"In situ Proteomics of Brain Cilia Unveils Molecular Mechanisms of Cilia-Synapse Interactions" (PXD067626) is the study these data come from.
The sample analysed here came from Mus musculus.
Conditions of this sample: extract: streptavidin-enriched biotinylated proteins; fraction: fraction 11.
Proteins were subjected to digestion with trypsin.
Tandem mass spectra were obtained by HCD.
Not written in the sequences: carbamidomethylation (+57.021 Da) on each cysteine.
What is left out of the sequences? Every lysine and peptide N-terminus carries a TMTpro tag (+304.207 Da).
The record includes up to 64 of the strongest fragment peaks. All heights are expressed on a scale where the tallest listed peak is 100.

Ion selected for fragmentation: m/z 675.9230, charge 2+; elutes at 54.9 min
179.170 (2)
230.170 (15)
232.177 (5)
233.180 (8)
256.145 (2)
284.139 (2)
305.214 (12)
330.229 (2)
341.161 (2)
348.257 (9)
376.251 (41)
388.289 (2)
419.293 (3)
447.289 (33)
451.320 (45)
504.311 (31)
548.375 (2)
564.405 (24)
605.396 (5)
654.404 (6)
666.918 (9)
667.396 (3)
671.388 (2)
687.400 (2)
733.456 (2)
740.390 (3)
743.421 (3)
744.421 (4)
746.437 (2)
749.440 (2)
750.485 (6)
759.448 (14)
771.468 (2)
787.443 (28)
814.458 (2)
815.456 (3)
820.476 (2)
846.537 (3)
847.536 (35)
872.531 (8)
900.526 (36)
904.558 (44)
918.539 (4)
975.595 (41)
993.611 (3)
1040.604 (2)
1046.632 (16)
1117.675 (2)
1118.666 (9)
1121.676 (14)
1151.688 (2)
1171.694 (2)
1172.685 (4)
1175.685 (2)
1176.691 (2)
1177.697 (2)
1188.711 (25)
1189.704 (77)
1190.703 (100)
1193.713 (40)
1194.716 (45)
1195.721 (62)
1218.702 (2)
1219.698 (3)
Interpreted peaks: internal-PW-CO 256.145, internal-PW 284.139, intact tag 305.214, internal-GPW 341.161, a1 348.257, b1 376.251, a2 419.293, b2 447.289, y1 451.320, b3 504.311, y2 564.405, prec-H2O++ 666.918, y3-NH3 733.456, y3 750.485, a5 759.448, b5 787.443, y4 847.536, a6 872.531, b6 900.526, y5 904.558, y6 975.595
Ranked matches:
1) AAGPWLK (near certain)
Molecular formula: C52[13C]14H105N11[15N]4O14
Cleavages seen: 6 of 6
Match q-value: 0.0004
Protein: Aconitate hydratase, mitochondrial (Aco2, Q99KI0)
Residues: 599-605
Protein's organism: Mus musculus
Observed mass: 1349.831 Da
Order not shown by the fragments: none